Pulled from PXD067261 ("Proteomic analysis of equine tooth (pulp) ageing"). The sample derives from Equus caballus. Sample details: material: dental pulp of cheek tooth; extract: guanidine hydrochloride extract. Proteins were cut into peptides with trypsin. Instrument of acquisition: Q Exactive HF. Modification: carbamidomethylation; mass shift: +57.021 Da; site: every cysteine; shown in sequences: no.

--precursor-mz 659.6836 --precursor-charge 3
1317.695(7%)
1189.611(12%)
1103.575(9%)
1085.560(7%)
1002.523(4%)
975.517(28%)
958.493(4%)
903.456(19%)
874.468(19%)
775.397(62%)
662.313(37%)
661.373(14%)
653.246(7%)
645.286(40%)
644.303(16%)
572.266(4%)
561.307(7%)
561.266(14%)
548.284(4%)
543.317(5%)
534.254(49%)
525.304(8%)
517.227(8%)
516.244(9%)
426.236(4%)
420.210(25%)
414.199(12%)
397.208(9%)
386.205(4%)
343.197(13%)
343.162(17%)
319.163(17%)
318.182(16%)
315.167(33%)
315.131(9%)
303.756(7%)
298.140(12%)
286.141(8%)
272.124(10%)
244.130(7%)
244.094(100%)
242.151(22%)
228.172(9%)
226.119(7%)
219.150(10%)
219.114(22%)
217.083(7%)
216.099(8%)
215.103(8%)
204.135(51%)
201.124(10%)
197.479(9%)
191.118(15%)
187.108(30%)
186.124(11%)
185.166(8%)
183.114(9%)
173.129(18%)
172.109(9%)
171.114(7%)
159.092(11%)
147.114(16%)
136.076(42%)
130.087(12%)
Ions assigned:
147.11 → y1
204.14 → y2
319.16 → y3
420.21 → y4
534.25 → y5
662.31 → y6
775.40 → y7
874.47 → y8
975.52 → y9
1189.61 → y11
1317.70 → y12
244.09 → b3
343.16 → b4
414.20 → b5
561.27 → b6
903.46 → b9
1002.52 → b10
1103.58 → b11
130.09 → y1-NH3
186.12 → y2-H2O
187.11 → y2-NH3
516.24 → y5-H2O
517.23 → y5-NH3
644.30 → y6-H2O
645.29 → y6-NH3
958.49 → y9-NH3
386.21 → b8-NH3++
1085.56 → b11-H2O
216.10 → a3
315.17 → a4
171.11 → internal-VA
173.13 → internal-VT-CO
183.11 → internal-VT-H2O
191.12 → internal-AF-CO
201.12 → internal-VT
215.10 → internal-DV
217.08 → internal-TD
219.11 → internal-AF
228.17 → internal-VK
242.15 → internal-LQ
244.13 → internal-KD
272.12 → internal-GDV
286.14 → internal-DVA
318.18 → internal-VAF
343.20 → internal-VKD
Potential peptides: {"AGDVAFVKDVTVLQNTDGK": "99%"}
Modifications: none | Formula: C86H141N23O30 | Backbone bonds with an ion: 16 of 18 | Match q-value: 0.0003 | Order not shown by the fragments: A1-D3